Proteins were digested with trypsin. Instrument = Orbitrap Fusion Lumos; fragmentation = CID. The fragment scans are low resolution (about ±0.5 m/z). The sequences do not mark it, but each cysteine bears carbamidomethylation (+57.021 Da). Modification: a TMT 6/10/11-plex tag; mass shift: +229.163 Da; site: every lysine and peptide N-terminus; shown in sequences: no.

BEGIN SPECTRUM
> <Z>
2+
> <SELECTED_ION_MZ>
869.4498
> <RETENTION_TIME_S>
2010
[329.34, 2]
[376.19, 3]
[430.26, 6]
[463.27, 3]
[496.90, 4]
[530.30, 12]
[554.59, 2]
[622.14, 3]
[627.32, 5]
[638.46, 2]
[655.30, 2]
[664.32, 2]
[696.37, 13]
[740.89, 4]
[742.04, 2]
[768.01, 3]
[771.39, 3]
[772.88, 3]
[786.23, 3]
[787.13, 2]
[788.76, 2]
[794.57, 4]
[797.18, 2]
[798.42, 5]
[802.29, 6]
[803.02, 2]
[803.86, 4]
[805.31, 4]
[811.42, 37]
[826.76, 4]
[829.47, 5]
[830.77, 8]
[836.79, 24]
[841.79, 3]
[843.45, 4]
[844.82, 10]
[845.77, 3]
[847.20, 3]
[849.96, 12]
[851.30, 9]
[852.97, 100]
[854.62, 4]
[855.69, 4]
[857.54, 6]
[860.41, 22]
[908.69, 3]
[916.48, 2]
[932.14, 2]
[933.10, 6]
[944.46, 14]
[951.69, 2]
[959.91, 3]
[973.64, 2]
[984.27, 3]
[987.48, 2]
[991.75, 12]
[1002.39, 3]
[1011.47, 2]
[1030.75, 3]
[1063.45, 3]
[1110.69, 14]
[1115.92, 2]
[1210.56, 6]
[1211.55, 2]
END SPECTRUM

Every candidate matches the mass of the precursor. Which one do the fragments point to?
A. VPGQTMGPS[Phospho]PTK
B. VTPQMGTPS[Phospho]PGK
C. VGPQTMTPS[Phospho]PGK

B, i.e. VTPQMGTPS[Phospho]PGK. Compare the matched b and y ions: 4 for A, 10 for B and 6 for C.

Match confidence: firm
Ion assignments: {"b1": 329.34, "y1": 376.19, "b2": 430.26, "y3": 530.30, "a4": 627.32, "b4-NH3": 638.46, "b4": 655.30, "y5-H3PO4": 696.37, "y5": 794.57, "b6": 843.45, "y7-H3PO4": 854.62, "precursor-H2O²⁺": 860.41, "b7": 944.46, "b9-H3PO4": 1110.69, "y10-H3PO4": 1210.56}